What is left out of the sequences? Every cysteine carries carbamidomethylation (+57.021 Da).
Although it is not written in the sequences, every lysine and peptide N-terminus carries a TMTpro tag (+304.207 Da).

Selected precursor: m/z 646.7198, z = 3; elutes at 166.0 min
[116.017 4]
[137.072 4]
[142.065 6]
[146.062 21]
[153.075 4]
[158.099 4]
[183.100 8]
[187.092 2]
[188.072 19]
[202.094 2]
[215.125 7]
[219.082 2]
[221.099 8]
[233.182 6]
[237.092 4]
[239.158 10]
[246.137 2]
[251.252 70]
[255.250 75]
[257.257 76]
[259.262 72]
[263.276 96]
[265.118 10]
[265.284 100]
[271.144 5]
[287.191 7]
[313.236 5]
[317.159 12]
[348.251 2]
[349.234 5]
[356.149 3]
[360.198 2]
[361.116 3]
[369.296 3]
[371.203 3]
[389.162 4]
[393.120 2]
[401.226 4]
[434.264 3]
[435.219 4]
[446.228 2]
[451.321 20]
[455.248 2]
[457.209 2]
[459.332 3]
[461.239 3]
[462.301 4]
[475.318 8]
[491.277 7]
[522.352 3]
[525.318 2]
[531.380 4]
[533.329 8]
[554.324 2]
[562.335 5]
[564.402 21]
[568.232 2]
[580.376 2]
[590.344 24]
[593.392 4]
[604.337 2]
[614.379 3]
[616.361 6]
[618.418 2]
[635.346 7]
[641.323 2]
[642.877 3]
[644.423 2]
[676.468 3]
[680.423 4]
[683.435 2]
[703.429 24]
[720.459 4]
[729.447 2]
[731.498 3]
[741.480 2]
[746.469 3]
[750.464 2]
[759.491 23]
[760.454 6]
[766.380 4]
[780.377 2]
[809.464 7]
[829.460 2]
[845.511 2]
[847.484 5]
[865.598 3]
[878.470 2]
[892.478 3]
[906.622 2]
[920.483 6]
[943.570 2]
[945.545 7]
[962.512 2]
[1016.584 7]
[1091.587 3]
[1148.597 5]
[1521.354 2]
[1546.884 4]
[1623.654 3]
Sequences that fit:
- EGVIGCLDLILK (90%)
PTMs: only the fixed ones; Chemical formula: C75[13C]14H154N16[15N]4O24S; Error: -7.3 ppm; Explained intensity: 12%; Cleavages seen: 9 of 11; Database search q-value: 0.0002; Precursor neutral mass: 1937.138 Da; Residues the ladder does not order: L7-D8
Interpreted peaks:
m/z 434.26: b1+
m/z 451.32: y1+
m/z 491.28: b2+
m/z 564.40: y2+
m/z 590.34: b3+
m/z 703.43: b4+
m/z 760.45: b5+
m/z 920.48: b6+
m/z 1148.60: b8+

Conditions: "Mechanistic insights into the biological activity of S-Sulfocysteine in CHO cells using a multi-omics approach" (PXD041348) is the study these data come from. The specimen is from Cricetulus griseus. The protease here was trypsin. Instrument for these spectra: timsTOF Pro.